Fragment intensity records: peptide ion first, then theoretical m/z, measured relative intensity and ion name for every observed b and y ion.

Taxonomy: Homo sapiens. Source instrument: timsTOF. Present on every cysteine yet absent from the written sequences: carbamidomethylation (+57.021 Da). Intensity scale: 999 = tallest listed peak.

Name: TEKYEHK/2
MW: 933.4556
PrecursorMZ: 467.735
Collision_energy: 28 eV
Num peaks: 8
284.172 390 y2
359.193 780 b3
413.214 214 y3
522.256 171 b4
576.278 518 y4
651.298 235 b5
704.373 604 y5
833.415 999 y6

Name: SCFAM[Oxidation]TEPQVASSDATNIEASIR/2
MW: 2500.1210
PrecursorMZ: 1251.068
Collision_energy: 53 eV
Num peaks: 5
375.235 999 y3
714.259 417 b6
802.442 660 y7
843.301 452 b7
1089.553 452 y10

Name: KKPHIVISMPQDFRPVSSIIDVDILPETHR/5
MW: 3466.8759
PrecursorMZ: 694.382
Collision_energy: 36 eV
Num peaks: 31
312.178 158 y2
320.164 223 y5++
352.234 407 b6++
376.706 340 y6++
408.776 230 b7++
490.762 168 y8++
491.309 155 b4
517.813 291 b9++
542.268 246 y4
604.393 155 b5
639.321 999 y5
703.461 230 b6
752.405 268 y6
754.409 372 y13++
761.416 294 b13++
816.545 226 b7
839.466 298 b14++
865.489 249 y7
903.577 29 b8
980.516 152 y8
1024.559 249 b18++
1034.618 142 b9
1079.584 191 y9
1081.101 171 b19++
1137.643 259 b20++
1194.611 139 y10
1195.157 298 b21++
1244.691 155 b22++
1283.160 126 y22++
1302.204 136 b23++
1374.756 149 b12

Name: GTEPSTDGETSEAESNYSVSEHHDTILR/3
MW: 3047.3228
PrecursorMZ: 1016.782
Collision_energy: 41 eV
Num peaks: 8
472.204 533 b5
502.335 341 y4
617.362 241 y5
688.278 999 b7
874.342 958 b9
975.390 408 b10
1020.522 75 y8
1088.001 749 y19++

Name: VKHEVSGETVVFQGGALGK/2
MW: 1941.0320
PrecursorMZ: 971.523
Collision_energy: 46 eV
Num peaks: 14
365.230 677 b3
494.272 999 b4
502.298 74 y6
593.341 446 b5
680.373 454 b6
737.394 413 b7
777.425 413 y8
866.437 363 b8
876.494 157 y9
967.484 545 b9
975.562 421 y10
1076.610 281 y11
1165.621 396 b11
1349.706 388 y14

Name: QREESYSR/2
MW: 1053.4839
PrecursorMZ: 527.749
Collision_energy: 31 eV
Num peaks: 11
262.151 424 y2
285.167 137 b2
414.210 188 b3
425.214 249 y3
512.246 977 y4
543.252 517 b4
630.284 511 b5
641.289 999 y5
770.332 504 y6
793.348 472 b6
880.380 166 b7

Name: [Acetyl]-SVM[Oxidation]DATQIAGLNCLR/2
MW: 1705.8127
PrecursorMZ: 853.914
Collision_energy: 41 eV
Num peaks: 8
562.277 687 y4
675.361 97 y5
732.382 795 y6
803.419 548 y7
916.503 580 y8
1044.562 258 y9
1145.609 999 y10
1331.674 129 y12

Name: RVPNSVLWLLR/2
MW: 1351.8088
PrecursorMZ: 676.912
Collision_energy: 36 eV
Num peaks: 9
256.177 397 b2
353.230 520 b3
587.366 616 y4
700.450 999 y5
766.457 931 b7
952.536 862 b8
1065.620 424 b9
1097.647 342 y9
1178.704 630 b10